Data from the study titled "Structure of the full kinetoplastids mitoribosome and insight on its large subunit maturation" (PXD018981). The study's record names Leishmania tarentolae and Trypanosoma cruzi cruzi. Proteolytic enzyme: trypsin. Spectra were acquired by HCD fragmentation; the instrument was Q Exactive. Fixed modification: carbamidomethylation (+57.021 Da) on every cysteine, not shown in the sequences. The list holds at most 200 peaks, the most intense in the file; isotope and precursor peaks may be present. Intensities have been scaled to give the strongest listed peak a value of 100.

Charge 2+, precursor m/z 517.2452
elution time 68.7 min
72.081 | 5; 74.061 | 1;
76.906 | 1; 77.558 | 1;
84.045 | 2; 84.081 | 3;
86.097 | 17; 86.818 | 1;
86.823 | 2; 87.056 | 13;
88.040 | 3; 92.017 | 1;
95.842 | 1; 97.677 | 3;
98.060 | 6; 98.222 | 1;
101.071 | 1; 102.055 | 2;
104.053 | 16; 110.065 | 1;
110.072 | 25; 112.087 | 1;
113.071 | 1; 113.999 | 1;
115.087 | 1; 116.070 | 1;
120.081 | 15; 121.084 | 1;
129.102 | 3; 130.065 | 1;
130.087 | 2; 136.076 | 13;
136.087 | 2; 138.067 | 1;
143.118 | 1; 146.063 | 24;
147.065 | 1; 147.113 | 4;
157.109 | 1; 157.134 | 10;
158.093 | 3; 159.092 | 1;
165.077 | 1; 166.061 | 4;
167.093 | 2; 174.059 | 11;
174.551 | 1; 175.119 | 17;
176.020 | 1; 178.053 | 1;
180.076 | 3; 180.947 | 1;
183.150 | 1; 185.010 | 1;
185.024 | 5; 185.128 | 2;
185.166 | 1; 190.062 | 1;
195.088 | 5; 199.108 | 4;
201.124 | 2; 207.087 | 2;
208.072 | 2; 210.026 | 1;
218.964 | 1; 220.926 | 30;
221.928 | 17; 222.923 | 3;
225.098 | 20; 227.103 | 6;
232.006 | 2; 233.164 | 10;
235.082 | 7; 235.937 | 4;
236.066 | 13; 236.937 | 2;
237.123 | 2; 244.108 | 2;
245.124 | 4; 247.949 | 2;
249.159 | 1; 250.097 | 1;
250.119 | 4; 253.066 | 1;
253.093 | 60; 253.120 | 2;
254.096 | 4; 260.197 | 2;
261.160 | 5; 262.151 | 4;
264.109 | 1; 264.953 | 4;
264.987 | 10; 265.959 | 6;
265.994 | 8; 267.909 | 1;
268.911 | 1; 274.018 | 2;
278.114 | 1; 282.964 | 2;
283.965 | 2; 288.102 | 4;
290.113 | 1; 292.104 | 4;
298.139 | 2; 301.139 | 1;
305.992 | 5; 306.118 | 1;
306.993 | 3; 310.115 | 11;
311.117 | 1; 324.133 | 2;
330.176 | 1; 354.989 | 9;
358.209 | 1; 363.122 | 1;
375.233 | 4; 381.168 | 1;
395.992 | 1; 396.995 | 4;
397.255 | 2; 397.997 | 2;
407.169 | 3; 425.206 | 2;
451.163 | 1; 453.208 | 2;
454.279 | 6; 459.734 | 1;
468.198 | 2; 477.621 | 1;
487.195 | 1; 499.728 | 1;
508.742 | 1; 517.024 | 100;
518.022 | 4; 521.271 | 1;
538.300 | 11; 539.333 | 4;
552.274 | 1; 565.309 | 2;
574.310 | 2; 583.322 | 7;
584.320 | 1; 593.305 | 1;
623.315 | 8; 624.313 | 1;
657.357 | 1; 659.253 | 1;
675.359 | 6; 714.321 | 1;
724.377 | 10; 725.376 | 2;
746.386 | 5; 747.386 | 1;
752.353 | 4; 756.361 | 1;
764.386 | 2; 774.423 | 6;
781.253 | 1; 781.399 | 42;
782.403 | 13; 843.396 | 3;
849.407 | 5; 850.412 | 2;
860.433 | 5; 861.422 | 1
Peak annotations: y1 175.119, y2 262.151, y3 375.233, y4 538.300, y5 724.377, y6 781.399, y7^2 459.734, b2 253.093, b3 310.115, b5 659.253, y1-H2O 157.109, y1-NH3 158.093, y2-NH3 245.124, y3-NH3 358.209, y4-NH3 521.271, b2-H2O 235.082, b3-H2O 292.104, a1 88.040, a2 225.098, internal-HGW 381.168, internal-GWY 407.169, immonium L/I 86.097, immonium H 110.072, immonium R-NH3 112.087, immonium Y 136.076, immonium W 159.092, b2+i 254.096, b3+i 311.117, y5+i 725.376, y6+i 782.403
Proposed peptide: DHGWYISR (very strong, 99%)
Elemental formula: C47H64N14O13
Calculated monoisotopic mass: 1032.4777 Da
Precursor error: -1.8 ppm
Intensity explained: 34%
Backbone bonds with an ion: 7 of 7
From protein: pyruvate dehydrogenase (acetyl-transferring) (LtaPh_1813400, A0A640KF87)
Residues: 106-113
Precursor neutral mass: 1032.476 Da